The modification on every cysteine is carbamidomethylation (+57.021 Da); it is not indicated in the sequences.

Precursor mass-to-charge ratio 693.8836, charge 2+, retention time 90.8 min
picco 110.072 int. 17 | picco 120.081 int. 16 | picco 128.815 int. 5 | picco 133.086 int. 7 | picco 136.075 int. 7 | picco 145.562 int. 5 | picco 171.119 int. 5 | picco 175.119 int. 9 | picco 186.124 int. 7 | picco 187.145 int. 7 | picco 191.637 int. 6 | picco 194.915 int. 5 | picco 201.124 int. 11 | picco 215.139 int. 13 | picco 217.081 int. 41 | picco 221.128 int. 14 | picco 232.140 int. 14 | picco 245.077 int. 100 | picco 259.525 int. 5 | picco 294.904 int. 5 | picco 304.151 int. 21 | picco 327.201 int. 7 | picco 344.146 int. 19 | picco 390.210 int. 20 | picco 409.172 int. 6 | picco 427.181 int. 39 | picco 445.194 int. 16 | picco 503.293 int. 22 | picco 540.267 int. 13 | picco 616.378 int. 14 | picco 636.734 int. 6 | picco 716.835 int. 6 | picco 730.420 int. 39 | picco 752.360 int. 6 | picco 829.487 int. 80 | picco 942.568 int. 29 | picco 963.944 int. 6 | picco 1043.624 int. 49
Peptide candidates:
1. DEVTIVNILTNR | 99%
PTMs: none
Calculated mass: 1385.7514 Da
Precursor mass error: +0.9 ppm
Intensity explained: 76%
Bonds covered: 9 of 11
Peak assignments: 245.077: b2, 829.487: y7, 1043.624: y9, 217.081: a2, 427.181: b4-H2O, 730.420: y6, 942.568: y8, 503.293: y4, 390.210: y3, 344.146: b3, 445.194: b4, 616.378: y5, 540.267: b5-H2O, 215.139: int(TI), 201.124: int(VT), 175.119: y1, 327.201: int(IVN), 187.145: int(TI-CO)

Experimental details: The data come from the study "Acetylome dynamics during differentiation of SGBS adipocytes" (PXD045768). Sample origin: Homo sapiens. Protein digestion was performed with trypsin. Acquired on Q Exactive HF.